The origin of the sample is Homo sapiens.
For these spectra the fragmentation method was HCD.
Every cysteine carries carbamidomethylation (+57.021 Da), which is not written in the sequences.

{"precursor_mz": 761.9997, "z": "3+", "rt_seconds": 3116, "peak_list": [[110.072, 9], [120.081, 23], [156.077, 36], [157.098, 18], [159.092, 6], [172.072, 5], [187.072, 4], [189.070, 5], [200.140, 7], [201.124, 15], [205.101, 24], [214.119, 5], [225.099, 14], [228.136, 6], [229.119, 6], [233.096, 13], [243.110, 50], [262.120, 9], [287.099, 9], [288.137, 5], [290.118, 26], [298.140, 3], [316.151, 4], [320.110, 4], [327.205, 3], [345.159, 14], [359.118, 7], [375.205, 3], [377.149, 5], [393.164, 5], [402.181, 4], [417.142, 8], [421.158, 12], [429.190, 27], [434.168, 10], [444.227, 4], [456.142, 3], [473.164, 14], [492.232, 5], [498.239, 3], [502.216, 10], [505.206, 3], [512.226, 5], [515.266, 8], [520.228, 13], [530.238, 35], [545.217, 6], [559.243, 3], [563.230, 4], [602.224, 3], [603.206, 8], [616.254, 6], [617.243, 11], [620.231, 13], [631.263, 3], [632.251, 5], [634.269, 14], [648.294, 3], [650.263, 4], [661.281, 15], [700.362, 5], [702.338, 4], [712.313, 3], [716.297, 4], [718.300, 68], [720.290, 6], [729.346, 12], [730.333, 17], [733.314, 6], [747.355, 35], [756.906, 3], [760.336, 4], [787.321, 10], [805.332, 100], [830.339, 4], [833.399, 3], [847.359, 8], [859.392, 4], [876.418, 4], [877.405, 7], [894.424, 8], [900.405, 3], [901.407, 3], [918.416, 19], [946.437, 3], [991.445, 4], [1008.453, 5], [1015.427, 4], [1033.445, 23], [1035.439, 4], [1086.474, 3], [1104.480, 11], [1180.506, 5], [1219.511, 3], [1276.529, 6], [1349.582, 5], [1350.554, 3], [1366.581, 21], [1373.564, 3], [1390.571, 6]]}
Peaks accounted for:
  156.08 y1
  243.11 y2
  429.19 y3
  530.24 y4
  661.28 y5
  718.30 y6
  805.33 y7
  918.42 y8
  1033.45 y9
  1104.48 y10
  1219.51 y11
  1276.53 y12
  1390.57 y13
  233.10 b2
  290.12 b3
  421.16 b4
  520.23 b5
  634.27 b6
  747.36 b7
  894.42 b8
  1180.51 b11
  1366.58 b13
  225.10 y2-18
  512.23 y4-18
  787.32 y7-18
  900.41 y8-18
  1015.43 y9-18
  1086.47 y10-18
  502.22 b5-18
  617.24 b6-17
  729.35 b7-18
  730.33 b7-17
  876.42 b8-18
  877.41 b8-17
  991.45 b9-17
  205.10 a2
  262.12 a3
  393.16 a4
  492.23 a5
  172.07 int(NG)
  187.07 int(DA)
  189.07 int(MG)
  200.14 int(NI-28)
  201.12 int(LS)
  214.12 int(VN)
  228.14 int(NI)
  229.12 int(DL)
  287.10 int(NGD)
  288.14 int(TW)
  298.14 int(DLS-18)
  316.15 int(DLS)
  320.11 int(MGM)
  327.21 int(VNI)
  345.16 int(MVN)
  359.12 int(GDAD)
  375.21 int(NIF)
  377.15 int(SGMT)
  402.18 int(GMVN)
  434.17 int(FNGD)
  110.07 Imm-H
  120.08 Imm-F
  159.09 Imm-W
  901.41 y8-18 isotope
Matches:
1) TMGMVNIFNGDADLSGMTWSH (99%)
Chemical formula: C97H146N26O32S3; Mass error: +0.6 ppm; Explained intensity: 81%; Bond coverage: 19 of 20; Order not fixed by the main ion series: T1-M2